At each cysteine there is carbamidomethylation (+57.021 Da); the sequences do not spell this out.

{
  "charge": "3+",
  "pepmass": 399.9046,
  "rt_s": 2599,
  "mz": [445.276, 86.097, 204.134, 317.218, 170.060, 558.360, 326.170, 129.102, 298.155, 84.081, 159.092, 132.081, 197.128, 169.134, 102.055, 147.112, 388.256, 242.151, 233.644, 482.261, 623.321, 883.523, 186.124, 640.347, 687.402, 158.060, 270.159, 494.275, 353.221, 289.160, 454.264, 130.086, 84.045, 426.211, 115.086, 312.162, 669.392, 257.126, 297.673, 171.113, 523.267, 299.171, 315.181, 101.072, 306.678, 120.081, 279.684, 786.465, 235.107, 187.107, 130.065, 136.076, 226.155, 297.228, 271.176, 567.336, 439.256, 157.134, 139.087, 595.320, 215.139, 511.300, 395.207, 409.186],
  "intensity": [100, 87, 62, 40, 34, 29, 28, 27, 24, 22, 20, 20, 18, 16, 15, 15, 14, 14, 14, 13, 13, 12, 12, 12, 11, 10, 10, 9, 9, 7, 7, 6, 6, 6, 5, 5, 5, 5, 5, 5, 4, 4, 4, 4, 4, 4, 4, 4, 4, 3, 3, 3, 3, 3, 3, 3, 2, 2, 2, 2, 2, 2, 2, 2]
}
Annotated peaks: 445.276 y5, 86.097 immonium L/I, 204.134 y2, 317.218 y3, 558.360 y6, 326.170 int(PVE), 129.102 y1-H2O, 298.155 b2-NH3, 84.081 immonium K-NH3, 159.092 immonium W, 197.128 int(PV), 169.134 int(PV-CO), 102.055 immonium E, 147.112 y1, 388.256 y4, 242.151 int(LGA), 623.321 b5-NH3, 883.523 y9, 186.124 y2-H2O, 640.347 b5, 687.402 y7, 494.275 b4-NH3, 454.264 int(KPVE), 130.086 y1-NH3, 84.045 immonium E-H2O, 312.162 b5-NH3²⁺, 669.392 y7-H2O, 171.113 int(LG), 299.171 int(GALG), 315.181 b2, 279.684 y6²⁺, 786.465 y8, 187.107 y2-NH3, 226.155 int(KP), 439.256 int(PVEL), 511.300 b4, 395.207 b3-NH3
Rank 1: WKPVELGALGK
P(correct): 0.99
Modified residues: none
Formula: C57H92N14O14
Error: +0.2 ppm
Share of listed intensity explained: 78%
From protein: Pyruvate decarboxylase (SMACR_04539, A0A8S8ZR47)
Precursor neutral mass: 1196.692 Da
Order not fixed by the main ion series: W1-K2

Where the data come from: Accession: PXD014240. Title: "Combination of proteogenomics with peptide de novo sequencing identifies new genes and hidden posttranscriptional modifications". The sample comes from Sordaria macrospora. Proteins were cut into peptides with trypsin.